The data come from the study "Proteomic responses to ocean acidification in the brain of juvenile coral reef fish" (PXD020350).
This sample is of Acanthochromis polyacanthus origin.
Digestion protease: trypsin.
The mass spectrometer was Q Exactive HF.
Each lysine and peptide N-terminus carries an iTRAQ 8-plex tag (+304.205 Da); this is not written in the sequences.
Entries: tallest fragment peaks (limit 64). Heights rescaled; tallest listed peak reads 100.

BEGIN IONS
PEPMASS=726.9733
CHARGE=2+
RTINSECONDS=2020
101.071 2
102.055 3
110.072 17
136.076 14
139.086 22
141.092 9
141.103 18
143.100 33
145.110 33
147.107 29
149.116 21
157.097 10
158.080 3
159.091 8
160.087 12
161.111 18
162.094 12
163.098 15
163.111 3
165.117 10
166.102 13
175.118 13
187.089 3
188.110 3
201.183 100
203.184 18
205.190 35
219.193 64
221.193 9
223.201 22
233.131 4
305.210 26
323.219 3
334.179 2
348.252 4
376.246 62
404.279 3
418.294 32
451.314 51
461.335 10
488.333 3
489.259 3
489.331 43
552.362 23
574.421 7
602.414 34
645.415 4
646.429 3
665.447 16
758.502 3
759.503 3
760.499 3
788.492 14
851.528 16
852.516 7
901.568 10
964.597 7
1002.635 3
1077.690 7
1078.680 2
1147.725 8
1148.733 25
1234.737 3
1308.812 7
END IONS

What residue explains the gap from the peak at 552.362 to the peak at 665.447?
That is a gap of 113.085, so it matches leucine or isoleucine (L/I) (residue mass 113.084).

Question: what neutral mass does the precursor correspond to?
The calculation (m/z − 1.00728) × 2 returns 1451.932 Da.

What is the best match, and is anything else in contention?
ALLWLTK - almost certain, 99%

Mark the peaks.
ion	m/z
imm(W)	159.09
intact tag	305.21
a1	348.25
b1	376.25
y1	451.31
a2	461.34
b2	489.33
y2	552.36
a3	574.42
b3	602.41
y3	665.45
a4	760.50
b4	788.49
y4	851.53
b5	901.57
y5	964.60
b6	1002.64
y6	1077.69

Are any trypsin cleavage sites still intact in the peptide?
The peptide contains none.